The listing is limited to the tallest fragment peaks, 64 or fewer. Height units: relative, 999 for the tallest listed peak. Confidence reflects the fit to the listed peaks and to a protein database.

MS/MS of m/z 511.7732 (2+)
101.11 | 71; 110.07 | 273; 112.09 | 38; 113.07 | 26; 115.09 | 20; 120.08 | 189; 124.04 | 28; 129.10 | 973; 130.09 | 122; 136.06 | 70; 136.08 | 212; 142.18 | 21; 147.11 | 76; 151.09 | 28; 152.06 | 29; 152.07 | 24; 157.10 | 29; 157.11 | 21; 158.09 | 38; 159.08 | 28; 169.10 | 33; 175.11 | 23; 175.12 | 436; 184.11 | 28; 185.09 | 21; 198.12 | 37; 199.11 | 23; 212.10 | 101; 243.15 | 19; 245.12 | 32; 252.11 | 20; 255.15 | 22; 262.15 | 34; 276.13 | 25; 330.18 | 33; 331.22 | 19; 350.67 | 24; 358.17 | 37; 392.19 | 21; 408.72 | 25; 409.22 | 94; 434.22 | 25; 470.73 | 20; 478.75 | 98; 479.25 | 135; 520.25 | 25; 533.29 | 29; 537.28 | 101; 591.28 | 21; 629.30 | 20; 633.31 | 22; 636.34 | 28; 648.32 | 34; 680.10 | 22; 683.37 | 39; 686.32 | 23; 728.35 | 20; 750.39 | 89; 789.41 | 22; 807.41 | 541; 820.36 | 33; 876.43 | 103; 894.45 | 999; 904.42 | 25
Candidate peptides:
1. KSGGGVQFSR 99%
Modified residues: none; Molecular formula: C43H71N15O14; Monoisotopic mass: 1021.5305 Da; Precursor mass error: +1.3 ppm; Bonds covered: 9 of 9; Organism: Neurospora crassa; Precursor neutral mass: 1021.532 Da
Fragment assignments:
| m/z | ion |
|---|---|
| 894.45 | y9 |
| 129.10 | int GV-CO |
| 807.41 | y8 |
| 175.12 | y1 |
| 120.08 | F immonium |
| 876.43 | y9-H2O |
| 537.28 | y4 |
| 409.22 | y3 |
| 750.39 | y7 |
| 101.11 | a1 |
| 158.09 | y1-NH3 |
| 112.09 | R-NH3 immonium |
| 198.12 | b2-H2O |
| 262.15 | y2 |
| 330.18 | b4 |
| 245.12 | y2-NH3 |
| 157.10 | int GV |
| 636.34 | y5 |
| 520.25 | y4-NH3 |
| 276.13 | int QF |
| 199.11 | b2-NH3 |
| 255.15 | b3-H2O |
| 789.41 | y8-H2O |
| 157.11 | y1-H2O |
| 392.19 | y3-NH3 |

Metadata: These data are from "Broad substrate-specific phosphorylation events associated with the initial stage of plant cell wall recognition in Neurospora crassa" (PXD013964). The sample under study is from Neurospora crassa. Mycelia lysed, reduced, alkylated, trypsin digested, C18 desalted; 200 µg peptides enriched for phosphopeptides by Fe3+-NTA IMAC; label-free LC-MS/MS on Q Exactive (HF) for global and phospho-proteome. Sample details: strain: FGSC 2489; genotype: wild type; medium: Vogel's salts, pre-grown on 2% sucrose; treatment: D-xylose; dose: 2 mM; time: 2 minute. Peptides were generated by digestion with trypsin.